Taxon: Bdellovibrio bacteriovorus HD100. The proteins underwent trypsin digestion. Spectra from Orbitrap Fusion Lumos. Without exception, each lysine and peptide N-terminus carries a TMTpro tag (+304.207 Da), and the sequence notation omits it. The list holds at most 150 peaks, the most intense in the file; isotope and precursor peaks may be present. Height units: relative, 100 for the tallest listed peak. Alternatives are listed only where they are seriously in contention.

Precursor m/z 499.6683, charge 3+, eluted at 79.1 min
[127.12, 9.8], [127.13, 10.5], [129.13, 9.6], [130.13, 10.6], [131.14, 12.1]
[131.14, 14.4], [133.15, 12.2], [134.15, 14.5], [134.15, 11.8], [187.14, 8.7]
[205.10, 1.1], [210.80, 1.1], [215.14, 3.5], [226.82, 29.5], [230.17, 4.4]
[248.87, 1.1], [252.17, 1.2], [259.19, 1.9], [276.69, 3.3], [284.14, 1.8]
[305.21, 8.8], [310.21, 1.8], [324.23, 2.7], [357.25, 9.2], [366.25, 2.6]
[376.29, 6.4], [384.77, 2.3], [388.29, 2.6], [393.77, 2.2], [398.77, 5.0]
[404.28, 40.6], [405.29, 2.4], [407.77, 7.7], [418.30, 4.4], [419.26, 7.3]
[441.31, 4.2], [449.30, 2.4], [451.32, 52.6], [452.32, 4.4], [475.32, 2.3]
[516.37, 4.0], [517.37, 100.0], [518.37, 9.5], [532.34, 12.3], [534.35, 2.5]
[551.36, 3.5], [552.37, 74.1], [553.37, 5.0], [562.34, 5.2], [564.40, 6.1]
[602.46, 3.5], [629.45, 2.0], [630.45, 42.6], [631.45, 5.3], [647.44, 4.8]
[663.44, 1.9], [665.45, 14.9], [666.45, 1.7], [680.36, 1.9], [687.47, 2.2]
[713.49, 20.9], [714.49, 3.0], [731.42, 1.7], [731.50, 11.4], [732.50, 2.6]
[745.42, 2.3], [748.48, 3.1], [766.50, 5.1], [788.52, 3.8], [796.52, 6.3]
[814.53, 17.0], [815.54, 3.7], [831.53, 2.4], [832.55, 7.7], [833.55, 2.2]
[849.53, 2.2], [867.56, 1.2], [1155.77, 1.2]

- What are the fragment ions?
  451.32 (y1), 552.37 (y2), 276.69 (y2++), 665.45 (y3), 766.50 (y4), 404.28 (b1), 517.37 (b2), 630.45 (b3), 731.50 (b4), 832.55 (b5), 534.35 (y2-H2O), 647.44 (y3-H2O), 324.23 (y3-H2O++), 748.48 (y4-H2O), 849.53 (y5-H2O), 713.49 (b4-H2O), 814.53 (b5-H2O), 376.29 (a1), 602.46 (a3), 187.14 (internal IT-CO), 215.14 (internal IT), 305.21 (cleaved tag), 127.12 (reporter ion), 127.13 (reporter ion), 129.13 (reporter ion), 130.13 (reporter ion), 131.14 (reporter ion), 131.14 (reporter ion), 133.15 (reporter ion), 134.15 (reporter ion), 134.15 (reporter ion), 405.29 (b1 iso1), 452.32 (y1 iso1), 518.37 (b2 iso1), 553.37 (y2 iso1), 631.45 (b3 iso1), 666.45 (y3 iso1), 714.49 (b4-H2O iso1), 732.50 (b4 iso1), 815.54 (b5-H2O iso1), 833.55 (b5 iso1)

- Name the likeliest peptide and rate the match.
  VLITTLTK
P(correct): 99%

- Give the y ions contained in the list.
  y1, y2, y3 and y4.